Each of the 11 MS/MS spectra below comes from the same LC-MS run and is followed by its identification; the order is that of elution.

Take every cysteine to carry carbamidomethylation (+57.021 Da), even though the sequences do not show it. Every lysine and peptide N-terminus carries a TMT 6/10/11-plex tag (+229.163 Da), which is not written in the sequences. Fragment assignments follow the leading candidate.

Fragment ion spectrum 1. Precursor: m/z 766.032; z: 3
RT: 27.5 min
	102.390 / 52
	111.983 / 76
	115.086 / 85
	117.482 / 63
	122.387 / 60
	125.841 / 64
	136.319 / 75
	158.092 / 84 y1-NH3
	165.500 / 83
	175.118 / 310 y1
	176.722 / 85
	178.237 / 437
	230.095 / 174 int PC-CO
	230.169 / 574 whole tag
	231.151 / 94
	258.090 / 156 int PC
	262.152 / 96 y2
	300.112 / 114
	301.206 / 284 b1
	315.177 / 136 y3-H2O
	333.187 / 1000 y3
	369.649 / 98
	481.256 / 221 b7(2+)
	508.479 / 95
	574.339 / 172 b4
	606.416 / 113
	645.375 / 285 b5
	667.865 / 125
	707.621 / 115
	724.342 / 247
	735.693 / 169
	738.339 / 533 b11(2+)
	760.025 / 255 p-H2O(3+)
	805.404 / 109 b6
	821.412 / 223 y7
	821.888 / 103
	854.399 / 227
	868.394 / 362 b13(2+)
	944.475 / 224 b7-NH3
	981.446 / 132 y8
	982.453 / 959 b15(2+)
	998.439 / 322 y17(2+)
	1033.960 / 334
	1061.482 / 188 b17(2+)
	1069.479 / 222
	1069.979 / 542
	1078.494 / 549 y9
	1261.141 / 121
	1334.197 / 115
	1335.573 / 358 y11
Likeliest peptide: ATATACRPCPCPYIDASR
Match confidence: 0.99
Other contenders: none
Elemental formula: C92[13C]4H155N28[15N]O30S3 | Neutral mass: 2295.074 Da

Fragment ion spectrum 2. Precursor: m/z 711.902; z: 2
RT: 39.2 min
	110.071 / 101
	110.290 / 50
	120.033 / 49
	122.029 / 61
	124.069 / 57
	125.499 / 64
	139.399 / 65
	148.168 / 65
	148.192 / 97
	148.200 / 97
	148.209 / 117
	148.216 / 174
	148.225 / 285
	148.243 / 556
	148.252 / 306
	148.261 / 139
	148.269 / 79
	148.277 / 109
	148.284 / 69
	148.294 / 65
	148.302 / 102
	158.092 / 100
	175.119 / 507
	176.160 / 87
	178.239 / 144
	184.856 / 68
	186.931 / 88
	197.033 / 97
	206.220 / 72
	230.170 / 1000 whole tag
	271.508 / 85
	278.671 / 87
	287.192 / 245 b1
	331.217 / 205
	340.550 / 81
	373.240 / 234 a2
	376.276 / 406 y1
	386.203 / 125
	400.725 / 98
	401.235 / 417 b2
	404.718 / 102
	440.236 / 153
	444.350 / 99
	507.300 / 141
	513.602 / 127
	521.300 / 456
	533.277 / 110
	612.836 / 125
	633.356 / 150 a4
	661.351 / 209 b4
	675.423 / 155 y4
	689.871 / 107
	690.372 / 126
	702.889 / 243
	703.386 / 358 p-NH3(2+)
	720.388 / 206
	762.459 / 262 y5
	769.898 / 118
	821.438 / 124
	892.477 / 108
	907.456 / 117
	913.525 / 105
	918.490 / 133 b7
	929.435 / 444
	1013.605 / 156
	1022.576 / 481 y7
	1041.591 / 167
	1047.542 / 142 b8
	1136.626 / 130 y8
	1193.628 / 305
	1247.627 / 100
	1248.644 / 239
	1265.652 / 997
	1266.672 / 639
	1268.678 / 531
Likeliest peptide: GNPYSGLEK
Match confidence: 0.99
Other contenders: none
Elemental formula: C58[13C]8H105N13[15N]2O19 | Neutral mass: 1421.789 Da

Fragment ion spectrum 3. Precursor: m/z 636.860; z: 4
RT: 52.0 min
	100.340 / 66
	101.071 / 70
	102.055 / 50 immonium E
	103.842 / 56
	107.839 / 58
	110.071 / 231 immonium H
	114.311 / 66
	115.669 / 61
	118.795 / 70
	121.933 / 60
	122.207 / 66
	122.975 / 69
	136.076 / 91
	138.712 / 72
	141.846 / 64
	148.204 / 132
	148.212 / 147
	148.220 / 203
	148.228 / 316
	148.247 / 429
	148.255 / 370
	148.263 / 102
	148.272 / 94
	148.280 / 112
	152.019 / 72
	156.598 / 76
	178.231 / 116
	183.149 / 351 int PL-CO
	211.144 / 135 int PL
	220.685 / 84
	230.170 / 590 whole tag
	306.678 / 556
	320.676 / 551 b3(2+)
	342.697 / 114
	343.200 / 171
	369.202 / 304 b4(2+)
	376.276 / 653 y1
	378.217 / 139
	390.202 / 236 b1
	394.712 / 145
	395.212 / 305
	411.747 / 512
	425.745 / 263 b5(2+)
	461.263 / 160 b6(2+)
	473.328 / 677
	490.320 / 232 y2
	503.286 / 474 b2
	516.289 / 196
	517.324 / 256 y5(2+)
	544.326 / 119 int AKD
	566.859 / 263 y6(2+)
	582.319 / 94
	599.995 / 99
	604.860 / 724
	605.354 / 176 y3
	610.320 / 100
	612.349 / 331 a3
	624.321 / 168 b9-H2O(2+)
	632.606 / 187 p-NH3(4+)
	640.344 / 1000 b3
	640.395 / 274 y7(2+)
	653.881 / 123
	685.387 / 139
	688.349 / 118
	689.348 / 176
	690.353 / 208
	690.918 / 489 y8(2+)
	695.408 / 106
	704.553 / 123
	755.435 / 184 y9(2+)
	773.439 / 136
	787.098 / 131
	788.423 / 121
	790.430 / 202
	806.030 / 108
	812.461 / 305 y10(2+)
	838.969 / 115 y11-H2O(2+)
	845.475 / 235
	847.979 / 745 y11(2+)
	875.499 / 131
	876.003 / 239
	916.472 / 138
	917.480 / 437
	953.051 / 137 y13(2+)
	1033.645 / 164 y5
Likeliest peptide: CLHPLANETFVAKDNK
Match confidence: 0.99
Other contenders: none
Elemental formula: C105[13C]12H189N26[15N]3O31S | Neutral mass: 2543.411 Da

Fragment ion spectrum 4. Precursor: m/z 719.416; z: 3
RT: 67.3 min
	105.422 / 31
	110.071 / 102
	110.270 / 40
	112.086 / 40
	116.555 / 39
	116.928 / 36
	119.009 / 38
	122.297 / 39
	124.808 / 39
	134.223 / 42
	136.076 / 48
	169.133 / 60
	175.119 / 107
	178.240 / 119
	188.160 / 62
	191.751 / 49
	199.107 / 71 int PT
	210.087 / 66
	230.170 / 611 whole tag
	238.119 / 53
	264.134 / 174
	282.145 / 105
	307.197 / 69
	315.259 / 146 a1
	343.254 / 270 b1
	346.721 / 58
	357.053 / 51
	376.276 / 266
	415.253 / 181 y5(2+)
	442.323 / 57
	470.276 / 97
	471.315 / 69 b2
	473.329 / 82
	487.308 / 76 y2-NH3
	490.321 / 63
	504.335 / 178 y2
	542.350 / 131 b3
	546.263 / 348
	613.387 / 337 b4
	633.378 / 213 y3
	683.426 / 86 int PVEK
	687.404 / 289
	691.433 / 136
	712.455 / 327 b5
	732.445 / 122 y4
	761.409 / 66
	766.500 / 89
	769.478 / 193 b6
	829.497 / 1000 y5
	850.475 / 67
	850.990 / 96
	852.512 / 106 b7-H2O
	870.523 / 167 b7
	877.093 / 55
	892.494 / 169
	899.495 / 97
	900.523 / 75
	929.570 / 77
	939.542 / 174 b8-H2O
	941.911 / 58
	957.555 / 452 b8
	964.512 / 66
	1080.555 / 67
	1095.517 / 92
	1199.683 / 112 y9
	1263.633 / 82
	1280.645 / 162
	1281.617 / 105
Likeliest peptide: LQAAVGTSPTTAPVEKQ
Match confidence: 0.99
Other contenders: none
Elemental formula: C89[13C]8H164N22[15N]2O30 | Neutral mass: 2155.226 Da

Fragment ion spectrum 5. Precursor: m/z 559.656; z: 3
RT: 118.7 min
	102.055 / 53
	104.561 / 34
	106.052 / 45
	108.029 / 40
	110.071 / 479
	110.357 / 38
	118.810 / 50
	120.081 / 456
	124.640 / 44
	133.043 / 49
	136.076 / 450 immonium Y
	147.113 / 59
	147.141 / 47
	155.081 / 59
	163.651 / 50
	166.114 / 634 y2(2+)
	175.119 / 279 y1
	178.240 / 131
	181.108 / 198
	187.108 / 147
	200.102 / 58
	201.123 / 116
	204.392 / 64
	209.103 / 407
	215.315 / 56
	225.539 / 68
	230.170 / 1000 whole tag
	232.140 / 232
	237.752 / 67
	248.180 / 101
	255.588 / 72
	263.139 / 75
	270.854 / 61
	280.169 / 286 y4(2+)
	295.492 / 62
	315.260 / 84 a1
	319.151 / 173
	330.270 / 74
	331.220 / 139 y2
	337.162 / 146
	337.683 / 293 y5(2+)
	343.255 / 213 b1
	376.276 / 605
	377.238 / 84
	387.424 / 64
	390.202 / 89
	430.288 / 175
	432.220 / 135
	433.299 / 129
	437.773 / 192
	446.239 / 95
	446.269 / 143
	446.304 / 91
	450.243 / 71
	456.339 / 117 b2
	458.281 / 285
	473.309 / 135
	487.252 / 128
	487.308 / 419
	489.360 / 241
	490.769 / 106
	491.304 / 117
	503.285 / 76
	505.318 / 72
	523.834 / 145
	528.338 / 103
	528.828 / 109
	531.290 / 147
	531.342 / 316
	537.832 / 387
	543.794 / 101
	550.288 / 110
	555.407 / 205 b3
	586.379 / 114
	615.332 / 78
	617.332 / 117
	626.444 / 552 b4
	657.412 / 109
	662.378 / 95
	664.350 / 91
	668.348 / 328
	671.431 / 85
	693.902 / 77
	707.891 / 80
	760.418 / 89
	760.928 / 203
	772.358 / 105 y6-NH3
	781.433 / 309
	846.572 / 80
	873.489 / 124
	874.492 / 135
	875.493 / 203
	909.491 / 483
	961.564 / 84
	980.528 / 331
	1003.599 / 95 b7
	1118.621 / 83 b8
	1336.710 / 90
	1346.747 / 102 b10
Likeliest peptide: LIVAYVDDLDRR
Match confidence: 0.99
Other contenders: none
Elemental formula: C72[13C]4H126N19[15N]O22 | Neutral mass: 1675.946 Da

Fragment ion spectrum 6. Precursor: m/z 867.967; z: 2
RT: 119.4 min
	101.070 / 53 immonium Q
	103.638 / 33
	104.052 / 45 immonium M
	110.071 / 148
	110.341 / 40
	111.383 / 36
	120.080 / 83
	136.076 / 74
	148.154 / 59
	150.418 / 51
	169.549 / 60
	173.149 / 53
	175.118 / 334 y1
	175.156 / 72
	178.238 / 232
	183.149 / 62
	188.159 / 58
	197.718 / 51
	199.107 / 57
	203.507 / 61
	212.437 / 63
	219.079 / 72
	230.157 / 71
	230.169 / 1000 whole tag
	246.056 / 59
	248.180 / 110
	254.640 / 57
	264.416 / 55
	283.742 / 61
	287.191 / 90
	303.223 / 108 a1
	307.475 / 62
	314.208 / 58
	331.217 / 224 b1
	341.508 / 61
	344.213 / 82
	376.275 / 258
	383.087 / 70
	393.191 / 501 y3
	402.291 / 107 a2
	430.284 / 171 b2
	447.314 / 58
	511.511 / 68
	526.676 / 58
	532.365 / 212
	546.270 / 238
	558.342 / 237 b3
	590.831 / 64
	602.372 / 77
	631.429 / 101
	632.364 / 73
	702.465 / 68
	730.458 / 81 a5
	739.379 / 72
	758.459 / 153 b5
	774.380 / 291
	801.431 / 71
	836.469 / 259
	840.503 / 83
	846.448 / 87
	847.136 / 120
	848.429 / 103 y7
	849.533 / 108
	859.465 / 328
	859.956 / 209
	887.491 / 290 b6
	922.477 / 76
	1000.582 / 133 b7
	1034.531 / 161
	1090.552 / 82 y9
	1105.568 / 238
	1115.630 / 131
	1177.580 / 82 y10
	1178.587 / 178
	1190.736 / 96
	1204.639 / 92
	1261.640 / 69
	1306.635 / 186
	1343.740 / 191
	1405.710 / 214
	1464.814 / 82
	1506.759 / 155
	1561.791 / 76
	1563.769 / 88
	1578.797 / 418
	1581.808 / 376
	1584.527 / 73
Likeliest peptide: TVQSLEINLDSMR
Match confidence: 0.99
Other contenders: none
Elemental formula: C70[13C]4H128N19[15N]O25S | Neutral mass: 1733.919 Da
Looks chimeric with: NSDVEIFAVGVK (2+, m/z 868.50): y1 = 376.275, y3 = 532.365, b3 = 546.270, y4 = 631.429, y5 = 702.465, b5 = 774.380, y6 = 849.533, b7 = 1034.531, b8 = 1105.568, y9 = 1190.736, b9 = 1204.639

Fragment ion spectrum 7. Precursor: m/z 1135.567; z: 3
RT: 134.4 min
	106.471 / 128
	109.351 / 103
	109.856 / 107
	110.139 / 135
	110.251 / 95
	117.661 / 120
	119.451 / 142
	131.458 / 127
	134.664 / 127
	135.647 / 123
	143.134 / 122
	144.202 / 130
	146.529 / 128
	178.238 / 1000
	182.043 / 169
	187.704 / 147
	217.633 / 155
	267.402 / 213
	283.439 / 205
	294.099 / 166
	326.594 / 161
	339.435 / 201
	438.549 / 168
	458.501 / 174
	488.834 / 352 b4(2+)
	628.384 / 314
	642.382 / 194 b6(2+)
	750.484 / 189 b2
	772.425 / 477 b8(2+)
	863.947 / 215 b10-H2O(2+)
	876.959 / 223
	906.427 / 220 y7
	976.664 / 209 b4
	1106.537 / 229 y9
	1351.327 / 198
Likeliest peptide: KYLLFCMENSAEPEQSLACQCLVR
Match confidence: 0.90
Other contenders: none
Elemental formula: C141[13C]8H240N36[15N]2O44S4 | Neutral mass: 3403.679 Da

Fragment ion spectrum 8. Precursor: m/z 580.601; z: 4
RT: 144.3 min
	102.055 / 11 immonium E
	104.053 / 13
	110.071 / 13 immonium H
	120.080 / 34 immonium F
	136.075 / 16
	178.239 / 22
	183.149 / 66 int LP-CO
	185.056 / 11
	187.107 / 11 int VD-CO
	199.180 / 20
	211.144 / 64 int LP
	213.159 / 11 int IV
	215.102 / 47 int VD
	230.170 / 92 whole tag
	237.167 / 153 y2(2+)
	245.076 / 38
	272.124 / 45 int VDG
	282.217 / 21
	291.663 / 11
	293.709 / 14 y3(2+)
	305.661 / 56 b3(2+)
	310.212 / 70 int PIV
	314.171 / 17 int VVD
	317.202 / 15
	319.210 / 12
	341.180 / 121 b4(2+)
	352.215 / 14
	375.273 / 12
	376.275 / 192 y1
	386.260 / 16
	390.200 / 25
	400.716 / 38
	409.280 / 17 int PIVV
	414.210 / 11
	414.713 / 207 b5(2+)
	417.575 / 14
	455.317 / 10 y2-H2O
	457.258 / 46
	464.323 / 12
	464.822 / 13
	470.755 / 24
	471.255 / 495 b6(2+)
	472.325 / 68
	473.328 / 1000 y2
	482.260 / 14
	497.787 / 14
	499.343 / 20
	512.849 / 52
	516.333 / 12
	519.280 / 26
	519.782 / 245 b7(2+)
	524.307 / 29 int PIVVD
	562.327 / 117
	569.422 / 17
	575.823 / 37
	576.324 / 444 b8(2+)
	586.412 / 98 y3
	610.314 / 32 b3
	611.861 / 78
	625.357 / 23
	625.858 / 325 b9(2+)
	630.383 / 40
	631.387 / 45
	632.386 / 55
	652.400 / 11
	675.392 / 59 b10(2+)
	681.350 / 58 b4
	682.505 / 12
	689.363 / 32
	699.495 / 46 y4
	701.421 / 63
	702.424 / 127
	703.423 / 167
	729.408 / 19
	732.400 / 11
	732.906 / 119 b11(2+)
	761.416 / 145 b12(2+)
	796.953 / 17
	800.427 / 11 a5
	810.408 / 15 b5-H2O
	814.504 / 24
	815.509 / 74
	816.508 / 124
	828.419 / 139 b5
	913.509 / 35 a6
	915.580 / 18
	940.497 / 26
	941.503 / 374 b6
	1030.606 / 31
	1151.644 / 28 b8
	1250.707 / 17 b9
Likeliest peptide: ENHAFLPIVVDGVLLPK
Match confidence: 0.99
Other contenders: none
Elemental formula: C104[13C]8H181N23[15N]2O27 | Neutral mass: 2318.375 Da

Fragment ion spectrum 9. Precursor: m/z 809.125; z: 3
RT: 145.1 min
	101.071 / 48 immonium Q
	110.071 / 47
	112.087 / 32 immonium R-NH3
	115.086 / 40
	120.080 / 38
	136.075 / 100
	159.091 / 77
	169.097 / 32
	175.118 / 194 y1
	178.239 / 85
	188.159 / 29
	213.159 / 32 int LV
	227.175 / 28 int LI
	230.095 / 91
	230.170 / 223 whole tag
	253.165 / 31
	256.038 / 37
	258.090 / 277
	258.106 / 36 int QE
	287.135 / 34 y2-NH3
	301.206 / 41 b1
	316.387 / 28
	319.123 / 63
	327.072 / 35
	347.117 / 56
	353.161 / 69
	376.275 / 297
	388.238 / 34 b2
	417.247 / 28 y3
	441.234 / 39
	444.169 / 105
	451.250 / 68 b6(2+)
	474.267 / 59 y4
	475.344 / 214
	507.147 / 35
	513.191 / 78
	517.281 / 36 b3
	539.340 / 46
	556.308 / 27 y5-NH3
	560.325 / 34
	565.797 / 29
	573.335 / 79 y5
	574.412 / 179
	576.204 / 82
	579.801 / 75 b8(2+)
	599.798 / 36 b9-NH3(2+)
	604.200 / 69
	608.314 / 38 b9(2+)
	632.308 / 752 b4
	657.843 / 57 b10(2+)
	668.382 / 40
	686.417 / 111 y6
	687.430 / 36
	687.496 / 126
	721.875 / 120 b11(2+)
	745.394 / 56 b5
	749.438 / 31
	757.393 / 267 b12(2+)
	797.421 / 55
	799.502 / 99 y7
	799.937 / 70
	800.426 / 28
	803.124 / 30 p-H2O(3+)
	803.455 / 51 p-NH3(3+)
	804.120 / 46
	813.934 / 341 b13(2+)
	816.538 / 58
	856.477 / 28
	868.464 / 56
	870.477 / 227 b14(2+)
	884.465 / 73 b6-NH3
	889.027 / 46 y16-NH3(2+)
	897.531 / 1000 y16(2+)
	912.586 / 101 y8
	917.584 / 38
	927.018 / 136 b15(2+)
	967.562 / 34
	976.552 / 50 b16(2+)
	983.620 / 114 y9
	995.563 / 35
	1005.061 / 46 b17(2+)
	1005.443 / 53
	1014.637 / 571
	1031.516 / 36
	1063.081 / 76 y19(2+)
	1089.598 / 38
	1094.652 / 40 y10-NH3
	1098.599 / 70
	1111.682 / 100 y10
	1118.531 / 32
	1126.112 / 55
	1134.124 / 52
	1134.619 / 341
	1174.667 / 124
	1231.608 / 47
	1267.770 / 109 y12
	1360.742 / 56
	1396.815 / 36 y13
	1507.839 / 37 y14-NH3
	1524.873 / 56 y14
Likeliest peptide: ASEDLRQEGVQALILVGLER
Match confidence: 0.99
Other contenders: none
Elemental formula: C102[13C]4H182N29[15N]O34 | Neutral mass: 2424.353 Da

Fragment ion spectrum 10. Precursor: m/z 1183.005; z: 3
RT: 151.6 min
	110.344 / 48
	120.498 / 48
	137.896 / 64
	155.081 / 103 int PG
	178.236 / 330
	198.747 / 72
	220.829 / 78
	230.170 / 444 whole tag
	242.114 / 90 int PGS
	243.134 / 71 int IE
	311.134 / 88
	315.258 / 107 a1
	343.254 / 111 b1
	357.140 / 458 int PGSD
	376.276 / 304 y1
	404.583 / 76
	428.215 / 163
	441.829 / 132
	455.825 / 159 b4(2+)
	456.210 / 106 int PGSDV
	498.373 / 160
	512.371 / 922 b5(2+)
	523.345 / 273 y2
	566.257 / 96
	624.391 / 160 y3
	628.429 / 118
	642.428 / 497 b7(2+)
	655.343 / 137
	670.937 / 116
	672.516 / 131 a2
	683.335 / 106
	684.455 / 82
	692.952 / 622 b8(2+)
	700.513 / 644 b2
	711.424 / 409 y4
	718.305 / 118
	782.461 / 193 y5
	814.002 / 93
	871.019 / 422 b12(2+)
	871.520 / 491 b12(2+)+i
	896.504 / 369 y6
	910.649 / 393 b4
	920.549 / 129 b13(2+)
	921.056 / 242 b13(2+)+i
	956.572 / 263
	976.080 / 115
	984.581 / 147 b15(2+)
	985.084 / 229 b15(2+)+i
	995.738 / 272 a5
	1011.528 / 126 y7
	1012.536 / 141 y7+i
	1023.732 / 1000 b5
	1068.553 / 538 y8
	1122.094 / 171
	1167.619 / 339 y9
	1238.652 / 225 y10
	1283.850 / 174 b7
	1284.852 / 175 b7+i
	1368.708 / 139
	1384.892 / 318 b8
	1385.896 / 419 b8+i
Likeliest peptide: IKPLLPYTPGSDVAGVIEAVGDNASTFK
Match confidence: 0.99
Other contenders: none
Elemental formula: C154[13C]12H267N34[15N]3O47 | Neutral mass: 3545.993 Da

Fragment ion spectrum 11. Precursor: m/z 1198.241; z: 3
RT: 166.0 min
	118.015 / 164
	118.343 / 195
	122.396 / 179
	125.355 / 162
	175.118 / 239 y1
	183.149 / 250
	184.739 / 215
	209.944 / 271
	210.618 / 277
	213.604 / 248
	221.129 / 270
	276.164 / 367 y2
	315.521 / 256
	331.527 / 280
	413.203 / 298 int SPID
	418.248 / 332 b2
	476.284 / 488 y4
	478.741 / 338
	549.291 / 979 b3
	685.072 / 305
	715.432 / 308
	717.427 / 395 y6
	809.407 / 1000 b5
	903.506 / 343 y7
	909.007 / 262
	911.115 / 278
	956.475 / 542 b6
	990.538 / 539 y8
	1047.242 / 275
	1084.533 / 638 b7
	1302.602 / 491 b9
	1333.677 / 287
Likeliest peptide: TSMPYFQMSPIDSSICWNDLSWLQSITR
Match confidence: 0.90
Other contenders: none
Elemental formula: C157[13C]4H243N38[15N]O48S3 | Neutral mass: 3591.701 Da

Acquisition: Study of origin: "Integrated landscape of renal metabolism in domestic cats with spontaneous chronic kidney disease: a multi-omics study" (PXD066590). Taxonomy: Felis catus. Sample details: material: kidney medulla. Proteolysis was carried out with trypsin. For these measurements the instrument was Orbitrap Fusion Lumos.